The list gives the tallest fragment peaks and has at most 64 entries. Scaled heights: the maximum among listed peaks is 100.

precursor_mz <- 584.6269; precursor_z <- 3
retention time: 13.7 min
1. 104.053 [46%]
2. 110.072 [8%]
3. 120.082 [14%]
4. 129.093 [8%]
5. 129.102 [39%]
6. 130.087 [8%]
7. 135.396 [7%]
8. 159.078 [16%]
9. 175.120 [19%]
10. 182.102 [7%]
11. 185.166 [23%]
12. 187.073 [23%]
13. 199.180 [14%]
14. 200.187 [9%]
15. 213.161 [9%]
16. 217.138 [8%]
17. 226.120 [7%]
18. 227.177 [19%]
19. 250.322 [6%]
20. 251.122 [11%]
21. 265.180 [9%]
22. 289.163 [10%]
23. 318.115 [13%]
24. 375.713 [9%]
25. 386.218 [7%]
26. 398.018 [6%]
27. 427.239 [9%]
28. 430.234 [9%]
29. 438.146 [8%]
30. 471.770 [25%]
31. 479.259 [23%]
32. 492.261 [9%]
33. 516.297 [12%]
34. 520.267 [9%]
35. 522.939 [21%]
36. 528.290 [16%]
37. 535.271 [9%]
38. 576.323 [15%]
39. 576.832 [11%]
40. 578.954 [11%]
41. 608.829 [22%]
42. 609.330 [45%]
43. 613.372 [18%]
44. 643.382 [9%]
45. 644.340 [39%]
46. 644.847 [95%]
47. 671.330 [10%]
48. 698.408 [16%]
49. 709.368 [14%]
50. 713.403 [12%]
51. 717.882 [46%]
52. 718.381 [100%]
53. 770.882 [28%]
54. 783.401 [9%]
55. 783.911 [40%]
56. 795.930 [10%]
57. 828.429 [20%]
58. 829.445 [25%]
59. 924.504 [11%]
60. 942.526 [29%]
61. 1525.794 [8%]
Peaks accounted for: y1+ +R (175.120), y2+ +N (289.163), y10++ (608.829), y12++ +FA (717.882), y13++ +M (783.401), b2+ +DA (187.073), b3+ +M (318.115), y12-NH3++ (709.368), a2+ (159.078), precursor-NH3+++ (578.954), immonium M (104.053), immonium F (120.082)
Possible identities:
1. DAMFAGEKINRTENR | 0.90
Modified residues: none
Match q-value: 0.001
Protein: Glucose-6-phosphate isomerase (pgi, A0A4P6HNT4)
Precursor neutral mass: 1750.859 Da

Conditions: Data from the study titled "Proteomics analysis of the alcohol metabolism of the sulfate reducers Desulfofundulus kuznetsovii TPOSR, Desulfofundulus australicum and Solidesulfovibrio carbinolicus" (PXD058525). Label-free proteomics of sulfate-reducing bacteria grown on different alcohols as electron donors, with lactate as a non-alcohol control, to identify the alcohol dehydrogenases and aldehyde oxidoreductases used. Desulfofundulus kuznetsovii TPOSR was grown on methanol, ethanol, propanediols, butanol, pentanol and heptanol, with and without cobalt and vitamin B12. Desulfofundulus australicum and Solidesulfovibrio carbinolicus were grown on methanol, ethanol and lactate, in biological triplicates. Sample conditions: material: cells; genotype: wild type; treatment: electron donor: ethanol; dose: 20 mM; medium: sulfate basal medium with cobalt and vitamin B12; time: mid-exponential phase. Protein cleavage by trypsin. Mass spectrometer Orbitrap Exploris 480, fragmentation HCD.